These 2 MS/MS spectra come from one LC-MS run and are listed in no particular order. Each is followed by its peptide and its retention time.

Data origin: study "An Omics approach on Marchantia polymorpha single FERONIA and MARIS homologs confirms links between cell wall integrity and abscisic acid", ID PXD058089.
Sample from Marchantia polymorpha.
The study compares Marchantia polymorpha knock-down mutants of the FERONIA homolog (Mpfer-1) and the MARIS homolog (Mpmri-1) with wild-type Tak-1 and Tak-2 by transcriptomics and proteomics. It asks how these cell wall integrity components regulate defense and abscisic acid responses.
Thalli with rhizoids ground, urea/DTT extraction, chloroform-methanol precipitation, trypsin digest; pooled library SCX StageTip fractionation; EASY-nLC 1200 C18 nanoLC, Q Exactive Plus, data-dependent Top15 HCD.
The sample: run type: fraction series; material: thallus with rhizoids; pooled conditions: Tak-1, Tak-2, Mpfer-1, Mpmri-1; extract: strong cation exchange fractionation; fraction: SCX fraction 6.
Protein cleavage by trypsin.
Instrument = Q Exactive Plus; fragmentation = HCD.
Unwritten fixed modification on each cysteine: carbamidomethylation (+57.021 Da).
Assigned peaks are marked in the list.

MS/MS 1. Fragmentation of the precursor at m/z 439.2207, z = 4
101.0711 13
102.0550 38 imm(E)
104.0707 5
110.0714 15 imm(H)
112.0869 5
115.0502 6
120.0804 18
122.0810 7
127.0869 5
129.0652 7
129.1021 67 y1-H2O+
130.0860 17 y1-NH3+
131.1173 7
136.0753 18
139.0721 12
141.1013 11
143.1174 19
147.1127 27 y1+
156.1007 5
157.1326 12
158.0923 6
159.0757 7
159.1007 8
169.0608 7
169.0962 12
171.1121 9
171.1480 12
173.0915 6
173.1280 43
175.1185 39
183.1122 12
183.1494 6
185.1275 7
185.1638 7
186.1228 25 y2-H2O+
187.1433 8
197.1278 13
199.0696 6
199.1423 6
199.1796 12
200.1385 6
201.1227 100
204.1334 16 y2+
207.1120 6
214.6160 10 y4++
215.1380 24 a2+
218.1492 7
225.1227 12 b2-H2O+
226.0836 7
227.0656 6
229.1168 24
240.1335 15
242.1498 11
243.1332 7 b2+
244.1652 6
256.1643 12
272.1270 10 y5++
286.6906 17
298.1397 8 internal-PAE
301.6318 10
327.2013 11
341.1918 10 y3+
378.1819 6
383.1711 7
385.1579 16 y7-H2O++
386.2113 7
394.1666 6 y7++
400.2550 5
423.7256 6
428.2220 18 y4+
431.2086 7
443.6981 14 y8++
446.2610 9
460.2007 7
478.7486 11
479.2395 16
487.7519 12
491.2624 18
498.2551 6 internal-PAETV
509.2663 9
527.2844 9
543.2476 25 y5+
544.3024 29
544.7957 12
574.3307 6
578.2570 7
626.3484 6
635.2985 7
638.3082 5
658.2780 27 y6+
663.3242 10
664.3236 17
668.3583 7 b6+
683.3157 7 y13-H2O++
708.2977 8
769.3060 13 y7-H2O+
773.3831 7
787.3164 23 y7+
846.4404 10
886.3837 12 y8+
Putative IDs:
* LEKPAETVVEDN(deam)SHGK (99%)
Elution time: 31.2 minutes

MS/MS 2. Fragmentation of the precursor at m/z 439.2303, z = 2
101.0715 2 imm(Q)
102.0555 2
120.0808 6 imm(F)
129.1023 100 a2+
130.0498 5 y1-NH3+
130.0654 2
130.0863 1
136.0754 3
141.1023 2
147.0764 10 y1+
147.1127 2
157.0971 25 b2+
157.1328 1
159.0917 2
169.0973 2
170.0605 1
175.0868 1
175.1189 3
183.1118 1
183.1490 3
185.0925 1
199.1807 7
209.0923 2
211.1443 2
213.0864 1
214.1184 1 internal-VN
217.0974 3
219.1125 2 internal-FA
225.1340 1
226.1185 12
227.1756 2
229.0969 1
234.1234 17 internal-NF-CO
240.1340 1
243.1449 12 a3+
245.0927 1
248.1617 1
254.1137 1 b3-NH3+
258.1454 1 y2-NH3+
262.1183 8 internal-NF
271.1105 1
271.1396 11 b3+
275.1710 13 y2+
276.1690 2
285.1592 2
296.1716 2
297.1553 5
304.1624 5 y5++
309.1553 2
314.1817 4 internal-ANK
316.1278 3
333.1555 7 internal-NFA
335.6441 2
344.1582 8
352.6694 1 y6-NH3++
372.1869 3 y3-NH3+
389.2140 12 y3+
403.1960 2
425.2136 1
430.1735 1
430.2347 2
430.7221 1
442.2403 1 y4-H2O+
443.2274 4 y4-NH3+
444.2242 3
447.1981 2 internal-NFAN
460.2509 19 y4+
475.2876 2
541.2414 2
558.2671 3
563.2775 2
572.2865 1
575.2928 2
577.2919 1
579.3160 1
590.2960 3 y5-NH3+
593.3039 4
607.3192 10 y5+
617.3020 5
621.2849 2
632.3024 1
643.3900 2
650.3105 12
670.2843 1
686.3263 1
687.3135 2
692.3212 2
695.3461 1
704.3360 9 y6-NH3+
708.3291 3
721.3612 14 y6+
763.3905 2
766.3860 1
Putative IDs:
* GVNFANKQ (99%)
Elution time: 21.2 minutes